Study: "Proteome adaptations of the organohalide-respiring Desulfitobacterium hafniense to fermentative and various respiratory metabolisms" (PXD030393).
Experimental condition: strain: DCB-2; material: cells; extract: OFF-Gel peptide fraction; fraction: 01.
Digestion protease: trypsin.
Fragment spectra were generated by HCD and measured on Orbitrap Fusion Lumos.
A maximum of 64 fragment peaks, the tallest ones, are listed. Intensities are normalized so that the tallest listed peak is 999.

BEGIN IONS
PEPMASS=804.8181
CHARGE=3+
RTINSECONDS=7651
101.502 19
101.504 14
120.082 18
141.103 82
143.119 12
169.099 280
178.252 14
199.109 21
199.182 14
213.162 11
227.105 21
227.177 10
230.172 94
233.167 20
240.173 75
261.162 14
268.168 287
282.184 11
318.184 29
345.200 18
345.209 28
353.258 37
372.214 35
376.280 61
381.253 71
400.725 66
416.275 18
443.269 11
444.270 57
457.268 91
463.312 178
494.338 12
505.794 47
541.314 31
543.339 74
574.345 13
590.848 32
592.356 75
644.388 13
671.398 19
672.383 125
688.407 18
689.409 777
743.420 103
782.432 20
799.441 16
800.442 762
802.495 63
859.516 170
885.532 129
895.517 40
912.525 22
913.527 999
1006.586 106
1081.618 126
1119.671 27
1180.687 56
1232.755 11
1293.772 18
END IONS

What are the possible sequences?
1. [TMT6plex]-DVVEAGIPAVLLFGLPESK[TMT6plex] (prob. 99%)

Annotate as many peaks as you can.
F immonium 120.082, int PA-CO 141.103, int PA 169.099, int PE-CO 199.109, int LL-CO 199.182, int VL 213.162, int PE 227.105, int LL 227.177, cleaved tag 230.172, int LF-CO 233.167, int LF 261.162, int GIP 268.168, int IPA 282.184, int LFG 318.184, b1 345.200, y4 2+ 345.209, y1 376.280, int IPAV 381.253, a2 416.275, b2 444.270, y2 463.312, int PAVLL 494.338, b3 543.339, y3-H2O 574.345, y3 592.356, a4 644.388, y4-H2O 671.398, b4 672.383, y4 689.409, b5 743.420, b6-H2O 782.432, b6 800.442, y5 802.495, y6 859.516, a7 885.532, b7-H2O 895.517, b7 913.527, y7 1006.586, b9 1081.618, y8 1119.671, b10 1180.687, y9 1232.755, b11 1293.772

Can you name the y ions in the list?
y1, y2, y3, y4, y5, y6, y7, y8 and y9.

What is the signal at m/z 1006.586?
The annotation at m/z 1006.586 is y7, which stands for the last 7 residues (FGLPESK), charge 1+.

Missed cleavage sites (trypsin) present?
Zero.

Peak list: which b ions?
b1, b2, b3, b4, b5, b6, b7, b9, b10 and b11.